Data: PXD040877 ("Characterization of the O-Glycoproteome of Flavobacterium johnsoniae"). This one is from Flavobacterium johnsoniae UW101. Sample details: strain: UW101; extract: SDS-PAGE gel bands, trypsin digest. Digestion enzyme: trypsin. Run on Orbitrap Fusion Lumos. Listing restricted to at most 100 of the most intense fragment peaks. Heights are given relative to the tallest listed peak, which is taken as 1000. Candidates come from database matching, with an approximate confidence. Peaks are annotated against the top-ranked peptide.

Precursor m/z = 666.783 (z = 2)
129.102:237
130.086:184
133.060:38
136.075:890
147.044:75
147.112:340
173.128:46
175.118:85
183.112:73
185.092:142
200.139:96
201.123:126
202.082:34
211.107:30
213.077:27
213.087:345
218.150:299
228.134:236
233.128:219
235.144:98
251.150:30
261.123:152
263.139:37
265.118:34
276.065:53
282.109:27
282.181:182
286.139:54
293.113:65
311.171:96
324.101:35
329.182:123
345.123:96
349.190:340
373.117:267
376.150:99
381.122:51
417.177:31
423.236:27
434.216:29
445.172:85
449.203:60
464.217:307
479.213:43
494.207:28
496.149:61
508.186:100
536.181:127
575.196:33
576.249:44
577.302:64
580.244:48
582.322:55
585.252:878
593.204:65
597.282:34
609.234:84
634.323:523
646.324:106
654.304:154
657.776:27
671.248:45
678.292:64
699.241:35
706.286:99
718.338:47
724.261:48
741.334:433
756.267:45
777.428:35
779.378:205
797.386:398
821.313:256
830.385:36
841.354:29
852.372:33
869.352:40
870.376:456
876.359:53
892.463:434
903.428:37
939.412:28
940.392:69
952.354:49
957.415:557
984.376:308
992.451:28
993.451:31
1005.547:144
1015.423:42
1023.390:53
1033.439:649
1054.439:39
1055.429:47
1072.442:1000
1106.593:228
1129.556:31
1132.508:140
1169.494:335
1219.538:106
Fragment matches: {"147.11": "y1", "218.15": "y2", "349.19": "y3", "464.22": "y4", "577.30": "y5", "634.32": "y6", "797.39": "y7", "957.42": "y8", "479.21": "y8++", "1072.44": "y9", "1169.49": "y10", "585.25": "y10++", "261.12": "b2", "376.15": "b3", "536.18": "b4", "699.24": "b5", "756.27": "b6", "869.35": "b7", "984.38": "b8", "129.10": "y1-H2O", "130.09": "y1-NH3", "200.14": "y2-H2O", "201.12": "y2-NH3", "779.38": "y7-H2O", "939.41": "y8-H2O", "940.39": "y8-NH3", "1054.44": "y9-H2O", "576.25": "y10-H2O++", "233.13": "a2", "508.19": "a4", "671.25": "a5", "841.35": "a7", "657.78": "precursor-H2O++", "185.09": "int(PD-CO)", "213.09": "int(PD)", "276.07": "int(DC(cam))", "286.14": "int(GID)", "324.10": "int(C(cam)Y)", "373.12": "int(PDC(cam))", "381.12": "int(C(cam)YG)", "417.18": "int(GIDM)", "449.20": "int(YGID)", "494.21": "int(C(cam)YGI)", "496.15": "int(DC(cam)YG)", "593.20": "int(PDC(cam)YG)", "706.29": "int(PDC(cam)YGI)", "136.08": "imm. Y"}
Match: YPDC(cam)YGIDMAK, probability 0.99
PTMs: carbamidomethylation on C4
Bond coverage: 10 of 10
Protein match: Amidophosphoribosyltransferase (Fjoh_1130, A5FKV7)
Apparently also in the isolation window: LSVYESGYQMR (2+, m/z 666.82): y1 175.12, y3 434.22, y4 597.28, y5 654.30, y6 741.33, y7 870.38, y8 1033.44, y9 1132.51, y10 1219.54